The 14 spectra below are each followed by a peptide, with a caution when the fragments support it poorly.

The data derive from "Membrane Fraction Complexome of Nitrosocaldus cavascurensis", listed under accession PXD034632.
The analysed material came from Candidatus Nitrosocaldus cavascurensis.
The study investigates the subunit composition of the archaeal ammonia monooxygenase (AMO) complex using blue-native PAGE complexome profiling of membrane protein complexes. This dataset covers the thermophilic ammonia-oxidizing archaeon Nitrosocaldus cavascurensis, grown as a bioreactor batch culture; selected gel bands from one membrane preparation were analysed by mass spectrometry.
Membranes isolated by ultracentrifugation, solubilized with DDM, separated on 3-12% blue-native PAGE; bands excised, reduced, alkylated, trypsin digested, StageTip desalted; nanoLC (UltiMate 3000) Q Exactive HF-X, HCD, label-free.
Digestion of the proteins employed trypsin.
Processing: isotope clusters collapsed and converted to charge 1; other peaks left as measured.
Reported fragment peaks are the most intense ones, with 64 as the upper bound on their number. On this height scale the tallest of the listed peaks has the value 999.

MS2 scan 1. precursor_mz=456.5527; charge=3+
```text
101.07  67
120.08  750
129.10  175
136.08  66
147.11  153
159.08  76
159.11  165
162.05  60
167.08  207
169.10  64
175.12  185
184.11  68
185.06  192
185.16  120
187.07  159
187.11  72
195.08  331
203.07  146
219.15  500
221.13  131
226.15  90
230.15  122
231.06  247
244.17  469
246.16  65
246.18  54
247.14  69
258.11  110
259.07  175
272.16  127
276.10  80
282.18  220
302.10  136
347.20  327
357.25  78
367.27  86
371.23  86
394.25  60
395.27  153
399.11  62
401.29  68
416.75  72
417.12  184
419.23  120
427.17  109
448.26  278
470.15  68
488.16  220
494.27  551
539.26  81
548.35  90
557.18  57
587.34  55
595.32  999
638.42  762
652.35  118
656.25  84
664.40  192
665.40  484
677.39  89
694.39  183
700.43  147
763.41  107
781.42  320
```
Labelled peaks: y1 +R at 175.12 | y2 +A at 246.16 | y3 +T at 347.20 | y4 +F at 494.27 | y5 +T at 595.32 | y6 +V at 694.39 | y7 +S at 781.42 | b2 +DD at 231.06 | b3 +A at 302.10 | b4 +D at 417.12 | b5 +A at 488.16 | y7-H2O at 763.41 | b4-H2O at 399.11 | b5-H2O at 470.15 | b7-H2O at 656.25 | a2 at 203.07 | internal ADA at 258.11 | immonium F at 120.08
Peptide: DDADAVSVTFTAR
Reliability: 0.99
Not ruled out: none in contention
Intensity explained: 40%

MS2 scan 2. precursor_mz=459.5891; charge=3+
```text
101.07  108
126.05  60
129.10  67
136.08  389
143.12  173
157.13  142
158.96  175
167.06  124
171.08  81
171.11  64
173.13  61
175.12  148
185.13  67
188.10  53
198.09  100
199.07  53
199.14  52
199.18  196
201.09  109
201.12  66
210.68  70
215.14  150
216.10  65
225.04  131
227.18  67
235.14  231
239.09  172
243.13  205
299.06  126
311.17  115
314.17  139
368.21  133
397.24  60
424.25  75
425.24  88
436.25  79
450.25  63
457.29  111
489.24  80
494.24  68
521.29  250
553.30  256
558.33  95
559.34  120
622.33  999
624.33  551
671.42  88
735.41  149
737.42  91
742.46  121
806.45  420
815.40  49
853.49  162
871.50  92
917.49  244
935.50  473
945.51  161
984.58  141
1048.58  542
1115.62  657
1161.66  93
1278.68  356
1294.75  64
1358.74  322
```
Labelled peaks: y3 +M[Oxidation]RK at 450.25 | y4 +A at 521.29 | y5 +T at 622.33 | y6 +I at 735.41 | y6++ at 368.21 | y7 +A at 806.45 | y8 +E at 935.50 | y9 +I at 1048.58 | y10 +I at 1161.66 | b2 +QS at 216.10 | y1-H2O at 129.10 | y4-CH4SO at 457.29 | y5-CH4SO at 558.33 | y6-CH4SO at 671.42 | y7-CH4SO at 742.46 | y8-CH4SO at 871.50 | y8-H2O at 917.49 | y9-CH4SO at 984.58 | b2-H2O at 198.09 | b2-NH3 at 199.07 | b3-H2O at 311.17 | b4-H2O at 424.25 | b4-NH3 at 425.24 | b5-H2O at 553.30 | b6-H2O at 624.33 | b7-H2O at 737.42 | a1 at 101.07 | a2 at 188.10 | internal AI-CO at 157.13 | internal SI-CO at 173.13 | internal AI at 185.13 | internal II-CO at 199.18 | internal EA at 201.09 | internal SI at 201.12 | internal IT at 215.14 | internal II at 227.18 | internal IE at 243.13 | internal IEA at 314.17
Peptide: QSIIEAITAM[Oxidation]RK
Reliability: 0.99
Not ruled out: none in contention
Intensity explained: 62%

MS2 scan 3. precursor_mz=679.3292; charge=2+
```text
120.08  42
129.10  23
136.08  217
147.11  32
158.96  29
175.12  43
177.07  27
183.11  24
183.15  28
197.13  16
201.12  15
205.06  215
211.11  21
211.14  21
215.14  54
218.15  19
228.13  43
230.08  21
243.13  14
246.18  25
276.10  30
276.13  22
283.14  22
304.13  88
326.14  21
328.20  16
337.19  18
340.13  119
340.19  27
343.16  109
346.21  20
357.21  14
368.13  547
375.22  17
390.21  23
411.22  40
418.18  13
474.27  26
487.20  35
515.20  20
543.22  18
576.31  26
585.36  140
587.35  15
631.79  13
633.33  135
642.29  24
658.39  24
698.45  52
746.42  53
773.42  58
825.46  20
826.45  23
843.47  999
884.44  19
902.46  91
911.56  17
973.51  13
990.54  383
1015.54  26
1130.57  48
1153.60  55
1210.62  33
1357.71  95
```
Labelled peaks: y1 +R at 175.12 | y3 +TN at 390.21 | y5 +SV at 576.31 | y6 +G at 633.33 | y7 +L at 746.42 | y8 +P at 843.47 | y9 +F at 990.54 | y10 +Y at 1153.60 | y11 +G at 1210.62 | b2 +M[Oxidation]G at 205.06 | b3 +Y at 368.13 | b4 +F at 515.20 | y8-H2O at 825.46 | y8-NH3 at 826.45 | y9-NH3 at 973.51 | b3-CH4SO at 304.13 | a2 at 177.07 | a3 at 340.13 | a4 at 487.20 | internal VT-H2O at 183.11 | internal PL-CO at 183.15 | internal VT at 201.12 | internal PL at 211.14 | internal LGSV at 357.21 | immonium F at 120.08 | immonium Y at 136.08
Peptide: M[Oxidation]GYFPLGSVTNR
Reliability: 0.99
Not ruled out: none in contention
Intensity explained: 71%

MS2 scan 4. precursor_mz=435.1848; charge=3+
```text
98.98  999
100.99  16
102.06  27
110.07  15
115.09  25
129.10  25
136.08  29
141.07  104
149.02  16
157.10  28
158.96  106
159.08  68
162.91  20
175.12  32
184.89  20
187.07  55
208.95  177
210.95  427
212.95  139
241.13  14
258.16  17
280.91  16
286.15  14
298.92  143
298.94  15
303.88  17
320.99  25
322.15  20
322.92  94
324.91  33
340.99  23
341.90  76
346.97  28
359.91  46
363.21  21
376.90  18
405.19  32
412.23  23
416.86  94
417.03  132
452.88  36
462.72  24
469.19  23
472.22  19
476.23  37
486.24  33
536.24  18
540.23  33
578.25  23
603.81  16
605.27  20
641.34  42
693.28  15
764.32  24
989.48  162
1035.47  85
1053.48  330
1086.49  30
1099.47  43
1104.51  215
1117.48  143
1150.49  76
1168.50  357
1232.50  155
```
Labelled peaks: y1 +R at 175.12 | y2 +M[Oxidation] at 322.15 | y3 +M[Oxidation] at 469.19 | y4 +A at 540.23 | y8 at 1117.48 | y9 +D at 1232.50 | b2 +AD at 187.07 | b4 +ER at 472.22 | b6 +YE at 764.32 | y2-CH4SO at 258.16 | y3-CH4SO at 405.19 | y4-CH4SO at 476.23 | y5-CH4SO at 605.27 | y8-CH4SO at 1053.48 | y8-H2O at 1099.47 | y9-CH4SO at 1168.50 | a2 at 159.08 | immonium E at 102.06 | immonium Y at 136.08
Peptide: ADERYEAM[Oxidation]M[Oxidation]R
Reliability: 0.90
Not ruled out: none in contention
Intensity explained: 28%

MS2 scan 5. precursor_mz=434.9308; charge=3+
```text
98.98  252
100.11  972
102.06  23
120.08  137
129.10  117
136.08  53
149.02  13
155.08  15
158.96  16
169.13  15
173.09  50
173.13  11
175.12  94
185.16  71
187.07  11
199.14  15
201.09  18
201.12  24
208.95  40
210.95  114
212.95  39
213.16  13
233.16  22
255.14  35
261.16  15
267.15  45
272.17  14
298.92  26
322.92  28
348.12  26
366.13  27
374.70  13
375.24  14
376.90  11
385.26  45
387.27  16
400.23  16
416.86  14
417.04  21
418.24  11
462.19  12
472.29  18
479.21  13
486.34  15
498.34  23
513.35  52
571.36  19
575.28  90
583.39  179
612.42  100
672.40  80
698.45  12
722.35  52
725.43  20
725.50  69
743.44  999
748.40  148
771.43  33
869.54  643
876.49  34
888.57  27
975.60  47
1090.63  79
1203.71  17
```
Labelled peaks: y1 +R at 175.12 | y3 +PL at 385.26 | y4 +K at 513.35 | y5 +V at 612.42 | y6 +I at 725.50 | y7 +Y at 888.57 | y8 +S at 975.60 | y9 +D at 1090.63 | y10 +I at 1203.71 | b2 +VI at 213.16 | a2 at 185.16 | immonium Y at 136.08
Peptide: VIDSYIVKPLR
Reliability: 0.85
Not ruled out: none in contention
Intensity explained: 13%

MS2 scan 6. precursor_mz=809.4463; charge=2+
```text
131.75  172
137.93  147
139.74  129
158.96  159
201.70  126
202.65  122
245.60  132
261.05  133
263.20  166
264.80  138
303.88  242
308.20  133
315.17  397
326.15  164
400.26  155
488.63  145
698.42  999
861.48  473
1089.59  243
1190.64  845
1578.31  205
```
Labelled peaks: y6 at 698.42 | y7 +Y at 861.48 | y9 +DI at 1089.59 | y10 +T at 1190.64 | b4 at 315.17 | internal PNN at 326.15
Peptide: GSLGITDIYPNNILK
Reliability: 0.90
Not ruled out: none in contention
Intensity explained: 58%

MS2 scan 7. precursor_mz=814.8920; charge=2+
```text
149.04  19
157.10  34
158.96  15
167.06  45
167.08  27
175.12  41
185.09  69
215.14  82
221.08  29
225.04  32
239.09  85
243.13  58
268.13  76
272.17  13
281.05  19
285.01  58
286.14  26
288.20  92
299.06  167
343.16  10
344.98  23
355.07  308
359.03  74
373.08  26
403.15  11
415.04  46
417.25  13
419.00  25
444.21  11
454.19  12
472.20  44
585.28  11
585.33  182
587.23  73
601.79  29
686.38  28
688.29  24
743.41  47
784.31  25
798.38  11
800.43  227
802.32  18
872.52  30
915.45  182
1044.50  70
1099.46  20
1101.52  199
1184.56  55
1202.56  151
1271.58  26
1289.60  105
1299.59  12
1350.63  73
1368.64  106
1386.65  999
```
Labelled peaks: y1 +R at 175.12 | y2 +I at 288.20 | y3 +E at 417.25 | y5 +PA at 585.33 | y6 +T at 686.38 | y7 +G at 743.41 | y8 +G at 800.43 | y9 +D at 915.45 | y10 +E at 1044.50 | y11 +G at 1101.52 | y12 +T at 1202.56 | y12++ at 601.79 | y13 +S at 1289.60 | y14 +P at 1386.65 | b2 +LE at 243.13 | b6 at 585.28 | y12-H2O at 1184.56 | y13-H2O at 1271.58 | y14-H2O at 1368.64 | a2 at 215.14 | internal PS-CO at 157.10 | internal PS-H2O at 167.08 | internal PS at 185.09 | internal PST-H2O at 268.13 | internal PST at 286.14 | internal PSTG at 343.16 | internal TGED at 403.15 | internal PSTGE at 472.20 | internal PSTGED at 587.23
Peptide: LEPSTGEDGGTPAEIR
Reliability: 0.99
Not ruled out: none in contention
Intensity explained: 72%

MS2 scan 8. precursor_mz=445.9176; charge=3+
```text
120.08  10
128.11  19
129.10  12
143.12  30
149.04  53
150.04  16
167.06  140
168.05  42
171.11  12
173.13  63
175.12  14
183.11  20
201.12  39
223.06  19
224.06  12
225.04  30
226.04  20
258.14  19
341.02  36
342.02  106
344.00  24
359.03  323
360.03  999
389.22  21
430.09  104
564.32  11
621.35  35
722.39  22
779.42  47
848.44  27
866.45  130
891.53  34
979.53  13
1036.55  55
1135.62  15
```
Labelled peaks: y1 +R at 175.12 | y5 at 564.32 | y6 +G at 621.35 | y7 +T at 722.39 | y8 +G at 779.42 | y9 +S at 866.45 | y10 +I at 979.53 | y11 +G at 1036.55 | y12 +V at 1135.62 | b2 +VT at 201.12 | y9-H2O at 848.44 | b2-H2O at 183.11 | a2 at 173.13 | immonium F at 120.08
Peptide: VTVGISGTGGGFKR
Reliability: 0.99
Not ruled out: none in contention
Intensity explained: 19%

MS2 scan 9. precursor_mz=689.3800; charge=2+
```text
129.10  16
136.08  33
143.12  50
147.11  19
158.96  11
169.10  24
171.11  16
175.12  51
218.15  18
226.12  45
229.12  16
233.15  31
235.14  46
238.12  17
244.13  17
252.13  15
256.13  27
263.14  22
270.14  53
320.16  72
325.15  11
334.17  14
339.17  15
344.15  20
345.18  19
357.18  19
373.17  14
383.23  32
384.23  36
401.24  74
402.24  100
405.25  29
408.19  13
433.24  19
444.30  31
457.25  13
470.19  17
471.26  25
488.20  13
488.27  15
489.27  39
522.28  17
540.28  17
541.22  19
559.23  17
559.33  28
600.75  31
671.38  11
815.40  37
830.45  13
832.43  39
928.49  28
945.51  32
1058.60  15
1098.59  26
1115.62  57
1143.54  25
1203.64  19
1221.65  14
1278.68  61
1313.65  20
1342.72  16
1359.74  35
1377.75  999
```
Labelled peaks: y1 +R at 175.12 | y3 +LR at 444.30 | y4 +D at 559.33 | y7 +GTD at 832.43 | y8 +L at 945.51 | y9 +L at 1058.60 | y10 +G at 1115.62 | y11 +Y at 1278.68 | b2 +VY at 263.14 | b3 +G at 320.16 | b4 +L at 433.24 | b11 at 1203.64 | y7-NH3 at 815.40 | y8-NH3 at 928.49 | y10-NH3 at 1098.59 | a2 at 235.14 | a4 at 405.25 | precursor at 1377.75 | internal YGL at 334.17 | internal DDL at 344.15 | immonium Y at 136.08
Peptide: VYGLLGTDDLRR
Reliability: 0.99
Not ruled out: none in contention
Intensity explained: 61%

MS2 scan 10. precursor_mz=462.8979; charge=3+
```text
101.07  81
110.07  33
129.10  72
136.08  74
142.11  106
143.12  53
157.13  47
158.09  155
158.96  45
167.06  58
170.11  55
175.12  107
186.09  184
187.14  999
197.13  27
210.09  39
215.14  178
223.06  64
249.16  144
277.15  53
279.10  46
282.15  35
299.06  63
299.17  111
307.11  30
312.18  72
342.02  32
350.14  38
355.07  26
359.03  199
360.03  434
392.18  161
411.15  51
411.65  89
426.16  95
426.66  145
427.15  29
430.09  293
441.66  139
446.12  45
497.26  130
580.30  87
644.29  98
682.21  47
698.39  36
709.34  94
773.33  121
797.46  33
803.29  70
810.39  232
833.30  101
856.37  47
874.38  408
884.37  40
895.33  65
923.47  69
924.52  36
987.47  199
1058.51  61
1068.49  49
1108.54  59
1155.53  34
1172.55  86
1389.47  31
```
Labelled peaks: y1 +R at 175.12 | y2 +H at 312.18 | y4 +GQ at 497.26 | y5 +M[Oxidation] at 644.29 | y6 +E at 773.33 | y7 +T at 874.38 | y8 +L at 987.47 | y9 +A at 1058.51 | y10 +N at 1172.55 | b2 +TL at 215.14 | y1-NH3 at 158.09 | y5-CH4SO at 580.30 | y6-CH4SO at 709.34 | y7-CH4SO at 810.39 | y7-H2O at 856.37 | y8-CH4SO at 923.47 | y10-CH4SO at 1108.54 | y10-NH3 at 1155.53 | b2-H2O at 197.13 | a2 at 187.14 | internal LNA at 299.17 | immonium Q at 101.07 | immonium H at 110.07
Peptide: TLNALTEM[Oxidation]GQHR
Reliability: 0.99
Not ruled out: none in contention
Intensity explained: 50%

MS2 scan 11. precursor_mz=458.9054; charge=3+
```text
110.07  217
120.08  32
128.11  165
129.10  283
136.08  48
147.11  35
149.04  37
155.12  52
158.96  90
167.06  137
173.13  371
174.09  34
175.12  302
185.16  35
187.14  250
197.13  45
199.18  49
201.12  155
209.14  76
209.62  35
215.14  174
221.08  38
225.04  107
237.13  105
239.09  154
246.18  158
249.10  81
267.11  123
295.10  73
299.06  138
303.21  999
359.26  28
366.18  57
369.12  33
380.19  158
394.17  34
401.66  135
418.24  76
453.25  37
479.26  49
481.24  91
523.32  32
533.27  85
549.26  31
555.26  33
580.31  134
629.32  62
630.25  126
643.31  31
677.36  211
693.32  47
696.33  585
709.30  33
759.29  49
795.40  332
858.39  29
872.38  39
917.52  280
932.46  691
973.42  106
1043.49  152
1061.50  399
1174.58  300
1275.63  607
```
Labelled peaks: y1 +R at 175.12 | y2 +K at 303.21 | y3 +D at 418.24 | y3++ at 209.62 | y4 +D at 533.27 | y5 +Y at 696.33 | y6 +V at 795.40 | y7 +H at 932.46 | y8 +E at 1061.50 | y9 +I at 1174.58 | y10 +T at 1275.63 | b2 +VT at 201.12 | b5 +IEH at 580.31 | y8-H2O at 1043.49 | a2 at 173.13 | internal TI-CO at 187.14 | internal TI-H2O at 197.13 | internal HV-CO at 209.14 | internal TI at 215.14 | internal HV at 237.13 | internal EH-H2O at 249.10 | internal EH at 267.11 | internal EHV at 366.18 | internal IEH at 380.19 | internal IEHV at 479.26 | internal TIEH at 481.24 | immonium H at 110.07 | immonium Y at 136.08
Peptide: VTIEHVYDDKR
Reliability: 0.99
Not ruled out: none in contention
Intensity explained: 69%

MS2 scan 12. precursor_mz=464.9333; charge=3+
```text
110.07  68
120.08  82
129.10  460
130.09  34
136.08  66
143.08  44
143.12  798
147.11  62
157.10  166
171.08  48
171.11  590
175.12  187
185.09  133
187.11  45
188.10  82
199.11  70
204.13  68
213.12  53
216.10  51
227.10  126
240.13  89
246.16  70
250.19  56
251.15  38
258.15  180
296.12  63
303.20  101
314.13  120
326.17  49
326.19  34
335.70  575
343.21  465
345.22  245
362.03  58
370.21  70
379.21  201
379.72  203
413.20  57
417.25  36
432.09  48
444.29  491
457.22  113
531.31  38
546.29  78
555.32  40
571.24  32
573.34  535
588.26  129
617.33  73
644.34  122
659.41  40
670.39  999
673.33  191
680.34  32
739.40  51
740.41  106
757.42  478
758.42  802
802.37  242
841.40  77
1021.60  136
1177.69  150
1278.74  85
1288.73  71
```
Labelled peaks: y1 +K at 147.11 | y2 +G at 204.13 | y3 +V at 303.20 | y5 +LD at 531.31 | y6 +K at 659.41 | y9 +FSK at 1021.60 | y11 +GV at 1177.69 | y12 +T at 1278.74 | b2 +NT at 216.10 | y1-H2O at 129.10 | y1-NH3 at 130.09 | y2-NH3 at 187.11 | a2 at 188.10 | immonium F at 120.08
Peptide: NTGVFSKKLDVGK
Reliability: 0.90
Not ruled out: none in contention
Intensity explained: 13%

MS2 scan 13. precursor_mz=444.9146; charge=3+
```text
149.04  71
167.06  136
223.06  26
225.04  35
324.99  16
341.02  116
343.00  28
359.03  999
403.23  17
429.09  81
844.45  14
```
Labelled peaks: y3 +VER at 403.23
Peptide: IRFEVDGIVER
Reliability: 0.60
Not ruled out: none in contention

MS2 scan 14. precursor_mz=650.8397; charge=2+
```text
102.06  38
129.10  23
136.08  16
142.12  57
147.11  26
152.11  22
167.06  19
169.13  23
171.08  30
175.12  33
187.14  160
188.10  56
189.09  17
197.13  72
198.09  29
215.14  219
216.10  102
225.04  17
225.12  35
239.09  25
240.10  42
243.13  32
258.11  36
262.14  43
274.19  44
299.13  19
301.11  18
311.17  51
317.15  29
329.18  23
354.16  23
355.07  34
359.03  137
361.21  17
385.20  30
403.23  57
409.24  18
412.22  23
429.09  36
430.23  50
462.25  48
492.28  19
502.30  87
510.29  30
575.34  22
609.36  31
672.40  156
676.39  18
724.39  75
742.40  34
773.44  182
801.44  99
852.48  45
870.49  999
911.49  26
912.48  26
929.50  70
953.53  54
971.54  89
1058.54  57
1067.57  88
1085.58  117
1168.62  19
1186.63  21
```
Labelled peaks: y1 +R at 175.12 | y2 +V at 274.19 | y3 +E at 403.23 | y4 +V at 502.30 | y6 +GI at 672.40 | y7 +E at 801.44 | y8 +Q at 929.50 | y9 +E at 1058.54 | b2 +EL at 243.13 | y8-H2O at 911.49 | y8-NH3 at 912.48 | b2-H2O at 225.12 | b3-H2O at 354.16 | a1 at 102.06 | a2 at 215.14
Peptide: ELEQEGIVEVR
Reliability: 0.99
Not ruled out: none in contention
Intensity explained: 24%